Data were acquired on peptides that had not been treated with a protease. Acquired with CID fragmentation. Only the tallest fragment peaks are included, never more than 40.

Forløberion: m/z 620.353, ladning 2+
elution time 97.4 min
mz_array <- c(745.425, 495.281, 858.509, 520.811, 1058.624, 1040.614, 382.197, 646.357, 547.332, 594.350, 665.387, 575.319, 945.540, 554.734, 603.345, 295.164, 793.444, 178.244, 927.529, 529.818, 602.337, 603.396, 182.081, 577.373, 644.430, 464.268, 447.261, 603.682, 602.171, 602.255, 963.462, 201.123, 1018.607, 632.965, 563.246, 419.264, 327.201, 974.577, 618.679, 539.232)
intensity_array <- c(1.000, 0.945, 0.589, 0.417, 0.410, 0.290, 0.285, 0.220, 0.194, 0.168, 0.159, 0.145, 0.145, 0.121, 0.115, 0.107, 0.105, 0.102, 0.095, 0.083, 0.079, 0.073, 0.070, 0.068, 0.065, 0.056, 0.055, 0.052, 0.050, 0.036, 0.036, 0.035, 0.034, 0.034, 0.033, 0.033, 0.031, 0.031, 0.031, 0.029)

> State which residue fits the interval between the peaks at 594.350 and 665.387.
gap=71.037; residue=alanine (A); residue mass=71.037

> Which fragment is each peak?
m/z 182.081: y1 +Y
m/z 295.164: y2 +L
m/z 382.197: y3 +S
m/z 495.281: y4 +L
m/z 594.350: y5 +V
m/z 665.387: y6 +A
m/z 793.444: y7 +Q
m/z 447.261: b4
m/z 575.319: b5 +Q
m/z 646.357: b6 +A
m/z 745.425: b7 +V
m/z 858.509: b8 +L
m/z 945.540: b9 +S
m/z 1058.624: b10 +L
m/z 927.529: b9-H2O
m/z 1040.614: b10-H2O
m/z 419.264: a4
m/z 201.123: internal LS

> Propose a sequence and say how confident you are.
YVAIQAVLSLY, 99%

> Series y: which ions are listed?
y1, y2, y3, y4, y5, y6 and y7.